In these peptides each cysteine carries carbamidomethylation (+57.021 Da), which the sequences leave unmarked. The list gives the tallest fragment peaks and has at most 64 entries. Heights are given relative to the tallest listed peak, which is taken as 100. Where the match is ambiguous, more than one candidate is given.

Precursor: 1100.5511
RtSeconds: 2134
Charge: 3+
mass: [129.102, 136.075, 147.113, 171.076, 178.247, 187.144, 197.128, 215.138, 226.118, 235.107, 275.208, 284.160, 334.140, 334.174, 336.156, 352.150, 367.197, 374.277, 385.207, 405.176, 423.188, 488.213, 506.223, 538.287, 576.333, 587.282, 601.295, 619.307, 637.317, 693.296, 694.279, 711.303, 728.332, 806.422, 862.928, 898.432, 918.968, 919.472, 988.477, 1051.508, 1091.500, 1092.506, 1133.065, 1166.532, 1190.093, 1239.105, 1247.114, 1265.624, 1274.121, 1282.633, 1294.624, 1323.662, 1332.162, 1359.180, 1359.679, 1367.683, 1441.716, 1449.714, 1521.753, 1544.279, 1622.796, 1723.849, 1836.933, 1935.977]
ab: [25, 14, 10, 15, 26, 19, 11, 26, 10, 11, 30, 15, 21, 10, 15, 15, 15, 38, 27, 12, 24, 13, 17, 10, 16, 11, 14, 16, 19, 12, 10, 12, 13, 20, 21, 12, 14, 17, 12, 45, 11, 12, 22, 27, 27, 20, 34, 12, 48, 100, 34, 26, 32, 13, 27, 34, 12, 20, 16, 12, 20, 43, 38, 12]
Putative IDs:
1. LTSTYAVANNGGNTVITTNLKDNMTESDVKK (high)
Mods: none
Monoisotopic mass: 3298.6351 Da
Mass error: -1.1 ppm
Bond coverage: 19 of 30
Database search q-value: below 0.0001
Measured neutral mass: 3298.631 Da
Residues whose order the peaks leave open: L1-T2, S3-Y5, G11-V15, N19-L20, N23-M24, T25-E26, S27-D28
Peak identities: 129.102 (y1-H2O), 136.075 (Y immonium), 147.113 (y1), 187.144 (a2), 197.128 (b2-H2O), 215.138 (b2), 235.107 (internal YA), 275.208 (y2), 284.160 (b3-H2O), 334.140 (internal STY-H2O), 334.174 (internal YAV), 336.156 (internal TYA), 352.150 (internal STY), 374.277 (y3), 385.207 (b4-H2O), 423.188 (internal STYA), 576.333 (y5), 619.307 (b6-H2O), 637.317 (b6), 806.422 (y7), 918.968 (y16^2), 919.472 (y16^2 13C), 1051.508 (y9), 1133.065 (y21^2), 1166.532 (y10), 1190.093 (y22^2), 1239.105 (b24-NH3^2), 1247.114 (y23^2), 1274.121 (y24-NH3^2), 1282.633 (y24^2), 1294.624 (y11), 1323.662 (y25-NH3^2), 1332.162 (y25^2), 1359.180 (y26-NH3^2), 1359.679 (y26-NH3^2 13C), 1367.683 (y26^2), 1521.753 (y13), 1622.796 (y14), 1723.849 (y15), 1836.933 (y16)

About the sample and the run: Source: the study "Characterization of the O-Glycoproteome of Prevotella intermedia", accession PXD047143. The origin of the sample is Prevotella intermedia ATCC 25611 = DSM 20706. Digested with trypsin. What were the spectra measured on? Orbitrap Fusion Lumos.